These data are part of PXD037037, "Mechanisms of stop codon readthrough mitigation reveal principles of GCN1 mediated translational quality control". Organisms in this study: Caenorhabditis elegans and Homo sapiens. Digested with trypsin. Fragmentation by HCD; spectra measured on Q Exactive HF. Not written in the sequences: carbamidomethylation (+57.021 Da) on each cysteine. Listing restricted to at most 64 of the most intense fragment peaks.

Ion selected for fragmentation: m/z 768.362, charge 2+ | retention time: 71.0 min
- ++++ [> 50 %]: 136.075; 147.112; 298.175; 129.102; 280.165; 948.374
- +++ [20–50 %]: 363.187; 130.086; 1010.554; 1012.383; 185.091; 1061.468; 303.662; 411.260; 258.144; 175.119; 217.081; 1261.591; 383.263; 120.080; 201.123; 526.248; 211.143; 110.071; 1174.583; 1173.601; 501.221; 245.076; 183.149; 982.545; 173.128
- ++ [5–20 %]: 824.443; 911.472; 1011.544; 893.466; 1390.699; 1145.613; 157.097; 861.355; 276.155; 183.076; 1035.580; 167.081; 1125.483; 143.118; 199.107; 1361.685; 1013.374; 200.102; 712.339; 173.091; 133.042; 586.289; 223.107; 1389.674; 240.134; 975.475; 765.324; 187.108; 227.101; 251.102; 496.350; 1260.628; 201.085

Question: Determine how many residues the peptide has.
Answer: The peptide has 13 residues.

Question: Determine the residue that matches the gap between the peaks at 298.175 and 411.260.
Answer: It works out to 113.085, which fits leucine or isoleucine (L/I) (residue mass 113.084).

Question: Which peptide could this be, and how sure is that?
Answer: LPSLLSCDDVNM[Oxidation]R 99%

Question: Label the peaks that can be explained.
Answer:
133.042: immonium C(cam)
175.119: y1
183.149: a2
211.143: b2
280.165: b3-H2O
298.175: b3
383.263: a4
411.260: b4
586.289: y5-CH4SO
765.324: y6
861.355: y7-CH4SO
1012.383: y8
1061.468: y9-CH4SO
1125.483: y9